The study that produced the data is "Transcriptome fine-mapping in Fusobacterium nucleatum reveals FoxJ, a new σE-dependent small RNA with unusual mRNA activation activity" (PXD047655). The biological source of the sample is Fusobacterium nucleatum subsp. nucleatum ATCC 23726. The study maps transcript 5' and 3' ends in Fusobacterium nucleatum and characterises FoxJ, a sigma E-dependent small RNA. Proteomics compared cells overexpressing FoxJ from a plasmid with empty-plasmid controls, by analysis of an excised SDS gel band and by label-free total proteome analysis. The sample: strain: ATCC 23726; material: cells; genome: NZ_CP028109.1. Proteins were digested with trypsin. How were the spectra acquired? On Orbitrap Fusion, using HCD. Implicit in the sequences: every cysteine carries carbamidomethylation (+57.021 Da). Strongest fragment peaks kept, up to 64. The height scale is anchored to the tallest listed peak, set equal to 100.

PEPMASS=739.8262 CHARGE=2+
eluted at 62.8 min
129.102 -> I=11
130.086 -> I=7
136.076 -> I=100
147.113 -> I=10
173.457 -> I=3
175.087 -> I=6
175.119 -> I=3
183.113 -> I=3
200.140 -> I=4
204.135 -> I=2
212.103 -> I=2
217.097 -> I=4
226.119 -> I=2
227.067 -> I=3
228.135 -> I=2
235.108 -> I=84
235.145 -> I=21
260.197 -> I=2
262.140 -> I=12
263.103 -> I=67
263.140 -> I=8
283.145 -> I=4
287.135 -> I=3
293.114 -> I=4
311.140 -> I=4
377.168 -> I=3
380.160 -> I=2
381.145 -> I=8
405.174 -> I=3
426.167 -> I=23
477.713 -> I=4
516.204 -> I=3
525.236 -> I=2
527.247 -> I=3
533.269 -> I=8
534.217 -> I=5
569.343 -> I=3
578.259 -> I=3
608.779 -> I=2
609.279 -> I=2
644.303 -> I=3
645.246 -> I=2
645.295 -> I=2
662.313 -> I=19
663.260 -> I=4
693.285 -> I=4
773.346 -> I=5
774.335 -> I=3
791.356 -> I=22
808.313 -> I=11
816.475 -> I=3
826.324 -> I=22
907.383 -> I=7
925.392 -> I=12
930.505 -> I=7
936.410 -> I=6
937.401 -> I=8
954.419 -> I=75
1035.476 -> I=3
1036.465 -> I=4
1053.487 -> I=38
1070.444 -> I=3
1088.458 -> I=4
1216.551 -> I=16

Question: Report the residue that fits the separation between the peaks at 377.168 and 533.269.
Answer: Gap 156.101: arginine (R), residue mass 156.101.

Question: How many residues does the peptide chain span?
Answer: The peptide has 11 residues.

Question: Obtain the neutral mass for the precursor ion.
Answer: Take the m/z, subtract 1.00728, multiply what remains by 2, and you get 1477.638 Da.

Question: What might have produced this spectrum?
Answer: DFYVYEERDDK
Probability correct: 0.99
Next best: none found

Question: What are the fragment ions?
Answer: 129.102 [y_1-18] | 130.086 [y_1-17] | 136.076 [Imm-Y] | 147.113 [y_1] | 235.108 [a_2] | 235.145 [int. YV-28] | 262.140 [y_2] | 263.103 [b_2] | 263.140 [int. YV] | 283.145 [int. FY-28] | 293.114 [int. YE] | 311.140 [int. FY] | 377.168 [y_3] | 426.167 [b_3] | 477.713 [y_7^2] | 516.204 [int. ERDD] | 525.236 [b_4] | 527.247 [y_8^2] | 533.269 [y_4] | 578.259 [int. YEER] | 608.779 [y_9^2] | 609.279 [y_9^2+i] | 644.303 [y_5-18] | 662.313 [y_5] | 773.346 [y_6-18] | 774.335 [y_6-17] | 791.356 [y_6] | 936.410 [y_7-18] | 954.419 [y_7] | 1035.476 [y_8-18] | 1036.465 [y_8-17] | 1053.487 [y_8] | 1216.551 [y_9]